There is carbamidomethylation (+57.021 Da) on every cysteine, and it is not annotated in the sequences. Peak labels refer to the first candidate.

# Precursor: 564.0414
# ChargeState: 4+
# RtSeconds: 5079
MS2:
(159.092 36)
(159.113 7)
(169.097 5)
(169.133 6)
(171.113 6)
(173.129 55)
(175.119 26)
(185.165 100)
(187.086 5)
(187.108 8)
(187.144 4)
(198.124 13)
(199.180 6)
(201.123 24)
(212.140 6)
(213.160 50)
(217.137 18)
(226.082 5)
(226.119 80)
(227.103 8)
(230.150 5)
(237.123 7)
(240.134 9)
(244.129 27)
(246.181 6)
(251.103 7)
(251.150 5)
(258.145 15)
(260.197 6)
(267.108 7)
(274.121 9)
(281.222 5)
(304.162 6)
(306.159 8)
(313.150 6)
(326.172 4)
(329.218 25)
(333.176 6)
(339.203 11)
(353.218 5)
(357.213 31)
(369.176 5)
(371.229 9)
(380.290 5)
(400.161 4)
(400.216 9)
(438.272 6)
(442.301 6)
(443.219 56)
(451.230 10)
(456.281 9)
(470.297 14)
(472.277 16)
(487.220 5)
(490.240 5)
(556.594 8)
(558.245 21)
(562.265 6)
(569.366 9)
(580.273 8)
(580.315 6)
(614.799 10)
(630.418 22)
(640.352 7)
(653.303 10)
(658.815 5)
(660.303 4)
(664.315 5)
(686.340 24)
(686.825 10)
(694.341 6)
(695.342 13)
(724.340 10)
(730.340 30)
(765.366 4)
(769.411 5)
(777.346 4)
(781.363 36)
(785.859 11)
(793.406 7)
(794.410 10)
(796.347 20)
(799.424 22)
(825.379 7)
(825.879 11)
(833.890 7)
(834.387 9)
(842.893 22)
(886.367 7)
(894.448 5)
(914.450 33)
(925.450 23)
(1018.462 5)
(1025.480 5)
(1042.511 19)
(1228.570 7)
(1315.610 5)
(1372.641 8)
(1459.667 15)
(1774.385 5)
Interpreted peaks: 175.119 = y(1) +R; 306.159 = y(2) +M; 443.219 = y(3) +H; 558.245 = y(4) +D; 686.340 = y(5) +K; 799.424 = y(6) +L; 400.216 = y(6)^2; 914.450 = y(7) +D; 1042.511 = y(8) +Q; 614.799 = y(9)^2 +W; 1315.610 = y(10) +S; 1372.641 = y(11) +G; 686.825 = y(11)^2; 1459.667 = y(12) +S; 730.340 = y(12)^2; 842.893 = y(14)^2 +PQ; 562.265 = y(14)^3; 213.160 = b(2) +VI; 456.281 = b(5) +VSG; 569.366 = b(6) +L; 1025.480 = y(8)-17; 785.859 = y(13)-17^2; 833.890 = y(14)-18^2; 834.387 = y(14)-17^2; 438.272 = b(5)-18; 185.165 = a(2); 159.113 = int(VS-28); 169.097 = int(VS-18); 171.113 = int(GL); 187.108 = int(VS); 198.124 = int(PQ-28); 226.119 = int(PQ); 240.134 = int(SGL-18); 244.129 = int(KD); 258.145 = int(SGL); 274.121 = int(SW); 313.150 = int(PQS); 339.203 = int(LPQ); 357.213 = int(DLK); 159.092 = imm(W)
Top hit: VIVSGLPQSGSWQDLKDHMR
Confidence in the match: near certain
Modifications: none | Theoretical neutral mass: 2252.1372 Da | Precursor mass error: -0.3 ppm | Explained intensity: 58% | Backbone bonds with an ion: 15 of 19 | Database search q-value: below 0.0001 | Order taken from the database: V1-I2, V3-G5, P7-Q8
Probably co-isolated: HEAIETDIGAYWER [z=3] - 267.108 = b(2); 304.162 = y(2); 451.230 = b(4); 490.240 = y(3); 580.273 = b(5); 653.303 = y(4); 724.340 = y(5); 781.363 = y(6); 796.347 = b(7); 894.448 = y(7)

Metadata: The sample derives from Dicentrarchus labrax. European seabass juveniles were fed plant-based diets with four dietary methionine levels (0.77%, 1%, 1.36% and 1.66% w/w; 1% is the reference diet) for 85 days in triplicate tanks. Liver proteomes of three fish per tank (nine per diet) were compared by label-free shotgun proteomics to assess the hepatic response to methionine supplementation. Experimental condition: material: liver; time: 85 days of feeding. Protein digestion was performed with trypsin. The instrument was Q Exactive.